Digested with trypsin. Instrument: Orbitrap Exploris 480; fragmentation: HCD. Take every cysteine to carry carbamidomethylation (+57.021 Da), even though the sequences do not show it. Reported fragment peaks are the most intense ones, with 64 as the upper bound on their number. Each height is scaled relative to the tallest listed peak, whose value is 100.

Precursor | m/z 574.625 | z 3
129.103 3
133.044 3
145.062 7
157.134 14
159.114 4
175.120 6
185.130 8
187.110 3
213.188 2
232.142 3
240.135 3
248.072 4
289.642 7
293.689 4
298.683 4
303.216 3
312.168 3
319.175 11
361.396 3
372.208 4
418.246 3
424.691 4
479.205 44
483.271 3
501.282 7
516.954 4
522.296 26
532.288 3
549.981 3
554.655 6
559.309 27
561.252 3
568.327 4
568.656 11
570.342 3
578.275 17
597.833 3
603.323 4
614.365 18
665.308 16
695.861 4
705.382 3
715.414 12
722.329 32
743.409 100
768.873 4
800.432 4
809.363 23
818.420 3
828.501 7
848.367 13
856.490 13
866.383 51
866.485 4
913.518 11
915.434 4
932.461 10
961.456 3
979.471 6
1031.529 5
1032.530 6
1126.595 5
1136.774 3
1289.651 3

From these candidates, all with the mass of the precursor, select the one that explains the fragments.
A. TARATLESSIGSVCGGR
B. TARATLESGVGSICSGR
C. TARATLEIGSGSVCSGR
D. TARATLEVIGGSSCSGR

Answer: C (TARATLEIGSGSVCSGR). Matched b and y ions by option: 7 for A, 9 for B, 17 for C and 9 for D.

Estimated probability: 99%
Marked peaks: 133.044 = immonium C(cam); 145.062 = internal GS; 159.114 = internal SV-28; 175.120 = y1; 187.110 = internal SV; 232.142 = y2; 248.072 = internal CS; 289.642 = y5^2+; 298.683 = b6-18^2+; 312.168 = b3-17; 319.175 = y3; 372.208 = b7^2+; 424.691 = y9-18^2+; 479.205 = y4; 483.271 = b5-18; 501.282 = b5; 561.252 = y5-17; 578.275 = y5; 614.365 = b6; 665.308 = y6; 715.414 = a7; 722.329 = y7; 743.409 = b7; 809.363 = y8; 828.501 = a8; 848.367 = y9-18; 856.490 = b8; 866.383 = y9; 913.518 = b9; 961.456 = y10-18; 979.471 = y10; 1126.595 = b12-18